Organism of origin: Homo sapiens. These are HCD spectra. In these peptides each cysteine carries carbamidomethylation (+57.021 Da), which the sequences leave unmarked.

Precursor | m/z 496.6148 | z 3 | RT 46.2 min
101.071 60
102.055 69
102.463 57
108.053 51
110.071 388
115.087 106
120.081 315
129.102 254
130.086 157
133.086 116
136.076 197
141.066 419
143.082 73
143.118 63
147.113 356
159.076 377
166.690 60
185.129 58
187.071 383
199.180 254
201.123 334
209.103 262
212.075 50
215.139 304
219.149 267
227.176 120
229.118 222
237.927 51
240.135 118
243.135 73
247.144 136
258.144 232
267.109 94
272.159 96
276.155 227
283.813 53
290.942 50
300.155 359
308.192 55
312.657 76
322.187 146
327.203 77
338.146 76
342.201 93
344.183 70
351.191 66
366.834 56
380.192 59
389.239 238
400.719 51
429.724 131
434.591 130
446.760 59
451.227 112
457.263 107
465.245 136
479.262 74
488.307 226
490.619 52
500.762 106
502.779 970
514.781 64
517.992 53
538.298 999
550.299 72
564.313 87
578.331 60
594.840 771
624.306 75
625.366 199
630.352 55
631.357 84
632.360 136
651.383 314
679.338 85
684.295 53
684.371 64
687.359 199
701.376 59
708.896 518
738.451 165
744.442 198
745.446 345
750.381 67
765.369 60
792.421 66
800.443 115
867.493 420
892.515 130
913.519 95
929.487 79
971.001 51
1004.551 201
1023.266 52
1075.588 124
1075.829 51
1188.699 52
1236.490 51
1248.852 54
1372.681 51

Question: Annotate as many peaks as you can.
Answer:
* 102.055 = immonium E
* 110.071 = immonium H
* 129.102 = y(1)-H2O
* 130.086 = y(1)-NH3
* 147.113 = y(1)
* 159.076 = a(2)
* 185.129 = int(LA)
* 187.071 = b(2)
* 199.180 = int(IL-CO)
* 201.123 = int(DI-CO)
* 209.103 = int(AH)
* 215.139 = int(EI-CO)
* 227.176 = int(IL)
* 229.118 = int(DI)
* 243.135 = int(EI)
* 258.144 = y(2)-H2O
* 267.109 = int(HE)
* 272.159 = a(3)
* 276.155 = y(2)
* 300.155 = b(3)
* 322.187 = int(LAH)
* 338.146 = int(AHE)
* 342.201 = int(DIL)
* 380.192 = int(HEI)
* 389.239 = y(3)
* 434.591 = y(11)+++
* 451.227 = int(LAHE)
* 479.262 = int(EIHV)
* 488.307 = y(4)
* 500.762 = b(9)++
* 502.779 = y(8)++
* 538.298 = y(9)++
* 550.299 = b(10)++
* 594.840 = y(10)++
* 625.366 = y(5)
* 651.383 = y(11)++
* 708.896 = y(12)++
* 738.451 = y(6)
* 750.381 = b(7)
* 867.493 = y(7)
* 1004.551 = y(8)
* 1075.588 = y(9)

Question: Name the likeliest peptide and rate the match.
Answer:
* ADILAHEIHVLEK: 0.99